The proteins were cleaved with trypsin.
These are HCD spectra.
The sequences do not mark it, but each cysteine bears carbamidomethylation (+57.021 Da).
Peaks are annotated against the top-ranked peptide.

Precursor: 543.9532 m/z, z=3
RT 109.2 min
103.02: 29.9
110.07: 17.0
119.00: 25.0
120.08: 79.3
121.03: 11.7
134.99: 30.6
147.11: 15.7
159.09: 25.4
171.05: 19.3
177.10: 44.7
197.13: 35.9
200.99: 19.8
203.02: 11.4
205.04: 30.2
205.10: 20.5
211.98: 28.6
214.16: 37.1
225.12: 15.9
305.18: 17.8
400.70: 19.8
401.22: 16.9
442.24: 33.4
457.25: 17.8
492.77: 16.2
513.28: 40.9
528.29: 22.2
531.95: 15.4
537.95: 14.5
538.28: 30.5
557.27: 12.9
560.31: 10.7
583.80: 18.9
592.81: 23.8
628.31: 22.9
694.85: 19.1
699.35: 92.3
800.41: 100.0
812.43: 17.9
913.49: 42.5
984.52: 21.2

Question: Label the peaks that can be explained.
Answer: 147.11: y1 +K; 305.18: y3 +SA; 442.24: y4 +H; 513.28: y5 +A; 699.35: y6 +W; 800.41: y7 +T; 400.70: y7++; 913.49: y8 +L; 457.25: y8++; 984.52: y9 +A; 492.77: y9++; 528.29: y10++ +A; 592.81: y11++ +E; 694.85: y13++ +GF; 583.80: y11-H2O++; 225.12: b2-NH3; 557.27: b5-H2O; 628.31: b6-H2O; 812.43: b8-H2O; 214.16: a2; 537.95: precursor-H2O+++; 177.10: int(GF-CO); 205.10: int(GF); 401.22: int(LTW); 110.07: Imm-H; 120.08: Imm-F; 159.09: Imm-W

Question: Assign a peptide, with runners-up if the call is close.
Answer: QLGFEAALTWAHSAK - 99%

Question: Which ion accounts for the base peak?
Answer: The signal at m/z 800.41 is annotated y7: the last 7 residues (TWAHSAK), charge 1+.